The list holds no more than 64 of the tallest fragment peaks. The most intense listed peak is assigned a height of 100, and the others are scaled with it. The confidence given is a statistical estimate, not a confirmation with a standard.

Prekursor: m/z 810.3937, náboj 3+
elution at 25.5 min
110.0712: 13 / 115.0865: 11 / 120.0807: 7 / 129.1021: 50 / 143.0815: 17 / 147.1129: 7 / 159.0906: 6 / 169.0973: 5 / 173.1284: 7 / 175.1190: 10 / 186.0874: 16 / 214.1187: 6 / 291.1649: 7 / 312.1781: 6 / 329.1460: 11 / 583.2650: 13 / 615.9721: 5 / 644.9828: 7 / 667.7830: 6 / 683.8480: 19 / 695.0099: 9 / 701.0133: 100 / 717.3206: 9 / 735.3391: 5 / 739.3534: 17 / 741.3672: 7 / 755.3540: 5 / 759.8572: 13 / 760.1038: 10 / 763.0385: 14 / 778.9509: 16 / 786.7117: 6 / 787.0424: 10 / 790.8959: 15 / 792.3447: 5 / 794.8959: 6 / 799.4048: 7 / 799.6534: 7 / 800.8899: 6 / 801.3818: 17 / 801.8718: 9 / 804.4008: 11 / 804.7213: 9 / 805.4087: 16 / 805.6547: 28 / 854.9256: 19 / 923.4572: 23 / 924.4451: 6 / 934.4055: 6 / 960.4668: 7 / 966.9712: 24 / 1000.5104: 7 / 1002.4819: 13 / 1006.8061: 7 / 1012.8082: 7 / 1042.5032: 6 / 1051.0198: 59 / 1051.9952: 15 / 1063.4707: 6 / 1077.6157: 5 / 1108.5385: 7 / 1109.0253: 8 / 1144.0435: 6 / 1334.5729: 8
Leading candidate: AAADPASHQVDIALTRNDGTCFR, very high
Modifications: none | Calculated mass: 2428.1554 Da | Explained intensity: 42% | Backbone bonds with an ion: 13 of 22 | Taxon: Akkermansia muciniphila | Neutral mass: 2428.159 Da | Stretches of unproven order: I12-D18, G19-F22
Interpreted peaks: 110.0712 imm H; 115.0865 a2; 120.0807 imm F; 143.0815 b2; 175.1190 y1; 214.1187 b3; 329.1460 b4; 583.2650 y5; 683.8480 y12^2; 739.3534 y20^3; 741.3672 y13^2; 763.0385 y21^3; 786.7117 y22^3; 787.0424 y22^3 iso1; 790.8959 y14^2; 804.7213 prec-17^3; 854.9256 y15^2; 923.4572 y16^2; 966.9712 y17^2; 1002.4819 y18^2; 1042.5032 y19-17^2; 1051.0198 y19^2; 1063.4707 b11; 1108.5385 y20^2; 1144.0435 y21^2

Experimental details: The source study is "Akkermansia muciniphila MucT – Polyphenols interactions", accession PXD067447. Organism: Akkermansia muciniphila ATCC BAA-835. The sample: strain: MucT (ATCC BAA-835); material: cells; medium: basal medium; treatment: vehicle control; time: 21 h. Protease: trypsin. Measured on Orbitrap Exploris 480 (HCD).